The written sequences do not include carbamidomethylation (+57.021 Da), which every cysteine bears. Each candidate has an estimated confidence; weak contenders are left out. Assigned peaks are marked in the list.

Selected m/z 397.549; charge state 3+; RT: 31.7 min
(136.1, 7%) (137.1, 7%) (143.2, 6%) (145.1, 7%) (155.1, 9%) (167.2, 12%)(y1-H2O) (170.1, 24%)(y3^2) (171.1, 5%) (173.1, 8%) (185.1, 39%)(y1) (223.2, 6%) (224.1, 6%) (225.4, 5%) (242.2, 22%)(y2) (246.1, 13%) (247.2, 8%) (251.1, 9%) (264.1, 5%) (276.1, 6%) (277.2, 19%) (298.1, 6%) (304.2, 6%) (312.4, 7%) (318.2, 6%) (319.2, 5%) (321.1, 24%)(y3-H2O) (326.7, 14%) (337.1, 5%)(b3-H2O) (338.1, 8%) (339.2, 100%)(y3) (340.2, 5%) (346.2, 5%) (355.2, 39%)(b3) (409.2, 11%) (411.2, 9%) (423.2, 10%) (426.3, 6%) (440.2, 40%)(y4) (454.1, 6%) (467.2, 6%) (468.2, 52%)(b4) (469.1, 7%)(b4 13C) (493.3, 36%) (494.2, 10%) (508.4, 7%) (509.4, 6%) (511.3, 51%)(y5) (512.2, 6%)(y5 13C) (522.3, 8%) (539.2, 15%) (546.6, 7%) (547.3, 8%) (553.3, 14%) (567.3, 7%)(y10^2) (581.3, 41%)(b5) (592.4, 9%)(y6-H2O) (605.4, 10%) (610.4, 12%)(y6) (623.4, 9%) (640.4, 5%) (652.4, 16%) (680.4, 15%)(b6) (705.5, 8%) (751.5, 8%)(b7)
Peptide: GCHLLVATPGR(+10) (0.99)
Elemental formula: C44[13C]6H85N13[15N]4O14S
Explained intensity: 57%
Bond coverage: 9 of 10
Precursor neutral mass: 1189.625 Da

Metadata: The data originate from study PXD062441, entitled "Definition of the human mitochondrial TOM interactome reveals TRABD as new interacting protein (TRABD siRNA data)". Sample from Homo sapiens. Protease: trypsin. Run on Orbitrap Ascend, fragmented with HCD. Low-resolution MS/MS; allow 0.5 m/z on fragment masses.